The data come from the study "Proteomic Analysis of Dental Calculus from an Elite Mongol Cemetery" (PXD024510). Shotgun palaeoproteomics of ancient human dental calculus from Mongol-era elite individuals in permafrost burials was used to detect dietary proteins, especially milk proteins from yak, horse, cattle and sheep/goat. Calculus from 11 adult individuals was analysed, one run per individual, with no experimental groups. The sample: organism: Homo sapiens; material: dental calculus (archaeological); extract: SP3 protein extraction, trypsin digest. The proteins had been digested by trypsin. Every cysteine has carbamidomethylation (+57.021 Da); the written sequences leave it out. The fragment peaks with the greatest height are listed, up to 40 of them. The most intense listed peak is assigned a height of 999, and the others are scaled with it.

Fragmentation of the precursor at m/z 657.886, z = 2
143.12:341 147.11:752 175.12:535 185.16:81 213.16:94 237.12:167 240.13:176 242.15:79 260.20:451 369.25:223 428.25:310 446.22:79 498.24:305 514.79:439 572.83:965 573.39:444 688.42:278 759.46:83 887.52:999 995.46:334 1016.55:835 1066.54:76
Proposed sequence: GIKEGAAN[Deamidated]SILIK, very high, 98%
Elemental formula: C58H103N15O19; Calculated mass: 1313.7555 Da; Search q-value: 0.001; Measured neutral mass: 1313.757 Da; Order not shown by the fragments: G1-I2, G5-A6, S9-L11
Assigned peaks: 147.11 y1, 260.20 y2, 573.39 y5, 688.42 y6, 759.46 y7, 887.52 y9, 1016.55 y10, 572.83 y11++, 428.25 b4, 143.12 a2